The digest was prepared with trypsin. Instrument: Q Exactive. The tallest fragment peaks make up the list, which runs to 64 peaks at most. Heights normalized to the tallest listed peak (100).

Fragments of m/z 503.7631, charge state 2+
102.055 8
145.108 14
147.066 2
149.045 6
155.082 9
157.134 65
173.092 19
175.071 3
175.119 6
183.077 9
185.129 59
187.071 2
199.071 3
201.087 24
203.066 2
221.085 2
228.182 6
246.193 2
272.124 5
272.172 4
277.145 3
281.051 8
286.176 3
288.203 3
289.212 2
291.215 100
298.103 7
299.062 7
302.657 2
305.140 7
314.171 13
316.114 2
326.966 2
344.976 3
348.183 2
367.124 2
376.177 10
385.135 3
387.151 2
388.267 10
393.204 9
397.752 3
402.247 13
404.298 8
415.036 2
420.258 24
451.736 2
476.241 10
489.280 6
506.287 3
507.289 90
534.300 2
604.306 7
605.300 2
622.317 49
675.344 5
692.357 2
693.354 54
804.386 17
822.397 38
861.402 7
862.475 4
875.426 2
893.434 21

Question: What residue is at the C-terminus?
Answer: K, lysine.

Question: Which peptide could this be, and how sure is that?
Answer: LAEADSEK[iTRAQ4plex] [confident, 99%]

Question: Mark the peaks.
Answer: 291.215 [y1+ +K[iTRAQ4plex]]; 420.258 [y2+ +E]; 507.289 [y3+ +S]; 622.317 [y4+ +D]; 693.354 [y5+ +A]; 822.397 [y6+ +E]; 893.434 [y7+ +A]; 185.129 [b2+ +LA]; 314.171 [b3+ +E]; 402.247 [y2-H2O+]; 489.280 [y3-H2O+]; 604.306 [y4-H2O+]; 302.657 [y4-H2O++]; 675.344 [y5-H2O+]; 804.386 [y6-H2O+]; 875.426 [y7-H2O+]; 157.134 [a2+]; 286.176 [a3+]; 173.092 [int(AE-CO)]; 175.071 [int(DS-CO)]; 183.077 [int(AE-H2O)]; 187.071 [int(AD)]; 201.087 [int(AE)]; 203.066 [int(DS)]; 272.124 [int(AEA)]; 298.103 [int(EAD-H2O)]; 316.114 [int(EAD)]; 387.151 [int(AEAD)]; 102.055 [E immonium]; 145.108 [intact tag]